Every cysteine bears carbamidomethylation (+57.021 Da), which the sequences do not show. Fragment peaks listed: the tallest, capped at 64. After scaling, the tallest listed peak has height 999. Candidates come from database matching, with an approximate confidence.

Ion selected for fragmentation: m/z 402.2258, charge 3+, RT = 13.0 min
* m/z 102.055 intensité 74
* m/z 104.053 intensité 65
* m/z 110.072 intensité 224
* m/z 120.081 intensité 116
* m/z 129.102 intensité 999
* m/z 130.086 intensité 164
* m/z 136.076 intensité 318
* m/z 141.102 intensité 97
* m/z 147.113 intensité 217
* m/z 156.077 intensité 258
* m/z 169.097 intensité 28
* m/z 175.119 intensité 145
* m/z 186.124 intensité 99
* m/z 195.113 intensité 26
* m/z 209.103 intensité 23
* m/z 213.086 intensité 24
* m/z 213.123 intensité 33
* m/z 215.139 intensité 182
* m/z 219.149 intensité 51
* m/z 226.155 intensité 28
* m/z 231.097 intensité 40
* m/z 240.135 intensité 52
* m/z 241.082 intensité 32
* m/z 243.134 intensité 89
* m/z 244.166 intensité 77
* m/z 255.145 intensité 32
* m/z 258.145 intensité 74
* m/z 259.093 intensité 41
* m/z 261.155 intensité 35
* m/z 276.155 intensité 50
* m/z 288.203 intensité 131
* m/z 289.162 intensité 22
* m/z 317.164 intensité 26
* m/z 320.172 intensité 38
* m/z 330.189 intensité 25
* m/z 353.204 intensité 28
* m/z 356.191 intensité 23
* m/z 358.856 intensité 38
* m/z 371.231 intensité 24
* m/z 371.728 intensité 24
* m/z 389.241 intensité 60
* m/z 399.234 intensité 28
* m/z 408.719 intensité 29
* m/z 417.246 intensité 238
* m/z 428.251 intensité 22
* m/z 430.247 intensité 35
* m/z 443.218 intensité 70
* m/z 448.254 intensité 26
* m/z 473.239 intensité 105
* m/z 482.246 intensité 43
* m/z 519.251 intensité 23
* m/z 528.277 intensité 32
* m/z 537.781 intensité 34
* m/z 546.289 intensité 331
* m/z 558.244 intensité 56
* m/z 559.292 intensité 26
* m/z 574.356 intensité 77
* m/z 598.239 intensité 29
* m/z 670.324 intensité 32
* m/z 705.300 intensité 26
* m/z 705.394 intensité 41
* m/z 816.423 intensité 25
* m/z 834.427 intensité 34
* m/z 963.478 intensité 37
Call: LKEEMGKLEK
Est. probability: 0.99
Mods: none | Chemical formula: C52H93N13O17S | Precursor mass error: +1.9 ppm | Cleavages seen: 8 of 9 | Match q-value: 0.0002 | From protein: Olfactomedin-4 (LOC106573648, A0A1S3MMF4) | Protein positions: 137-146 | Taxon: Salmo salar | Measured neutral mass: 1203.656 Da | Order not fixed by the main ion series: G6-K7
Ion assignments:
102.055: E immonium
104.053: M immonium
129.102: y1-H2O
130.086: y1-NH3
147.113: y1
258.145: y2-H2O
276.155: y2
317.164: int MGK
353.204: y6++
371.231: b3
389.241: y3
408.719: b7++
428.251: int GKLE
430.247: int MGKL
473.239: y8-H2O++
482.246: y8++
537.781: y9-NH3++
546.289: y9++
574.356: y5
670.324: b6-H2O
705.394: y6
816.423: b7
834.427: y7
963.478: y8

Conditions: The sample comes from Salmo salar. Experimental condition: material: blood serum. The protease here was trypsin. Precursors were fragmented using HCD; instrument: Q Exactive.